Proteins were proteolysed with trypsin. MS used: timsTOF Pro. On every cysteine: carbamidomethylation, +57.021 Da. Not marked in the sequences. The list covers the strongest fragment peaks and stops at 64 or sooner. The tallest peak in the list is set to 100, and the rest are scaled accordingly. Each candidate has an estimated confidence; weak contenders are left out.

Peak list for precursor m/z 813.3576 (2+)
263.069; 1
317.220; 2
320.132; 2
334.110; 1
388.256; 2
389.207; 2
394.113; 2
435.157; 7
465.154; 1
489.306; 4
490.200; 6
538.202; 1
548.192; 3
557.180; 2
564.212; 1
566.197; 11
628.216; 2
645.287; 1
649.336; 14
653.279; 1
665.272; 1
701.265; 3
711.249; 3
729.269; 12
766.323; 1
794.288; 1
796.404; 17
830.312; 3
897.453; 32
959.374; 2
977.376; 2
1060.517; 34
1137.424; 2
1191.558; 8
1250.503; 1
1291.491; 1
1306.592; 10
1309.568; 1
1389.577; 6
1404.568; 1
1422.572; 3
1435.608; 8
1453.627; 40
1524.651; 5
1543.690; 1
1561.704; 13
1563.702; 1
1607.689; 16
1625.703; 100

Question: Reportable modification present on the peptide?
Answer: Yes. To be listed: oxidation on M3.

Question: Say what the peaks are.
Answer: y3 317.22 | y4 388.26 | y5 489.31 | y6 649.34 | y7 796.40 | y8 897.45 | y9 1060.52 | y10 1191.56 | y11 1306.59 | y12 1453.63 | y13 1524.65 | b3 320.13 | b4 435.16 | b5 566.20 | b6 729.27 | b7 830.31 | b8 977.38 | b9 1137.42 | b12 1422.57 | y11-NH3 2+ 645.29 | y12-H2O 1435.61 | b5-H2O 548.19 | b6-H2O 711.25 | b8-H2O 959.37 | b11-H2O 1291.49 | b12-H2O 1404.57 | a5 538.20 | a6 701.27 | prec 1625.70 | internal M[Oxidation]D 263.07 | internal AM[Oxidation]D 334.11 | internal M[Oxidation]DM 394.11

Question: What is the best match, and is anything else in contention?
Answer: TAM[Oxidation]DMYTFCTALGK
Conf.: 99%
Could also be: none close

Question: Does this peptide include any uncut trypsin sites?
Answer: Zero missed sites.

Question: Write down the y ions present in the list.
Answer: y3, y4, y5, y6, y7, y8, y9, y10, y11, y12 and y13.

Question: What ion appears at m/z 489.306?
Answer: Ion: y5. m/z: 489.306. Corresponds to the last 5 residues (TALGK), charge 1+.

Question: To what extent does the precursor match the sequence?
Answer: From the calculated m/z, 813.3540, an error of +4.4 ppm follows.